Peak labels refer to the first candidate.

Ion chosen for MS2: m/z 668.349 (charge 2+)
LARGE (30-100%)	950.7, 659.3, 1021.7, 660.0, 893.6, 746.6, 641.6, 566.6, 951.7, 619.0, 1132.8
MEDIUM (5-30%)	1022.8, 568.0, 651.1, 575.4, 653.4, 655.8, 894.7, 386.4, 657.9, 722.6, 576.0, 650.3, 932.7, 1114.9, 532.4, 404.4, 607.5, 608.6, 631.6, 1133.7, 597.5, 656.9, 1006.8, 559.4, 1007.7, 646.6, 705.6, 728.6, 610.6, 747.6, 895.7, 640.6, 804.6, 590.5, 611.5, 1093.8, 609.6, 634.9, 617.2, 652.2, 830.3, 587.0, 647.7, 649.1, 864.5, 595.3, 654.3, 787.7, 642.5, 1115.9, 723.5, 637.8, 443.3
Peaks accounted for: 404.4 (y4); 532.4 (y5); 631.6 (y6); 746.6 (y7); 893.6 (y8); 950.7 (y9); 1021.7 (y10); 619.0 (y12++); 386.4 (b4); 443.3 (b5); 590.5 (b6); 705.6 (b7); 804.6 (b8); 1132.8 (b11); 728.6 (y7-H2O); 932.7 (b9 or y9-H2O); 659.3 (precursor-H2O++); 747.6 (y7 M+1); 894.7 (y8 M+1); 951.7 (y9 M+1); 1022.8 (y10 M+1); 1133.7 (b11 M+1)
Call: VSQAGFDVQTVGK
Confidence: 99%
Mods: none
Molecular formula: C58H94N16O20
Share of listed intensity explained: 49%
Bonds covered: 9 of 12
Measured neutral mass: 1334.683 Da
Order not fixed by the main ion series: S2-Q3, T10-V11, G12-K13

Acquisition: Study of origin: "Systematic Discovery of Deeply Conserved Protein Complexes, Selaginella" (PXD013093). The sample originates from Selaginella moellendorffii. Sample conditions: run type: fraction series; material: green tissue; extract: native protein extract, size exclusion chromatography; fraction: SEC fraction 04. The digest was prepared with trypsin. MS/MS acquired on Orbitrap Fusion Lumos. Fragment m/z values are accurate only to about 0.5.